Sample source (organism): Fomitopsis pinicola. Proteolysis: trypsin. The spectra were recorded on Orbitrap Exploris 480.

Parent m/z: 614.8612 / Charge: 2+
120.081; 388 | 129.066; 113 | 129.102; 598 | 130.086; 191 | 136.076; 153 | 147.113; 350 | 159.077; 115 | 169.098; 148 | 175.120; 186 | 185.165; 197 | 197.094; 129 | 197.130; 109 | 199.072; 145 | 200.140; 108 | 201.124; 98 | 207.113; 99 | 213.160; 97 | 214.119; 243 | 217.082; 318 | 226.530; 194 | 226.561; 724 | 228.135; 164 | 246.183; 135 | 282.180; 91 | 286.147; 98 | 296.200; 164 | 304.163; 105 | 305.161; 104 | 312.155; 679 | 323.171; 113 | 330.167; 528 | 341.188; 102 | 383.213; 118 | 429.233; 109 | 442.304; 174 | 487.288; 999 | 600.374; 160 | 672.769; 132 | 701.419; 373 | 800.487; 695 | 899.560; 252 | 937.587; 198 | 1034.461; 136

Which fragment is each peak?
y1 +K = 147.113, y2 +V = 246.183, y5 +PGS = 487.288, y6 +L = 600.374, y7 +T = 701.419, y8 +V = 800.487, y9 +V = 899.560, b2 +DT = 217.082, b3 +L = 330.167, b4 +V = 429.233, y1-H2O = 129.102, y1-NH3 = 130.086, b2-H2O = 199.072, b3-H2O = 312.155, int(LV-CO) = 185.165, int(VT) = 201.124, int(LV) = 213.160

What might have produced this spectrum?
DTLVVTLPGSVK, 99%

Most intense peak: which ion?
The annotation at m/z 487.288 is y5, which stands for the last 5 residues (PGSVK), charge 1+.

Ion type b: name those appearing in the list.
b2, b3 and b4.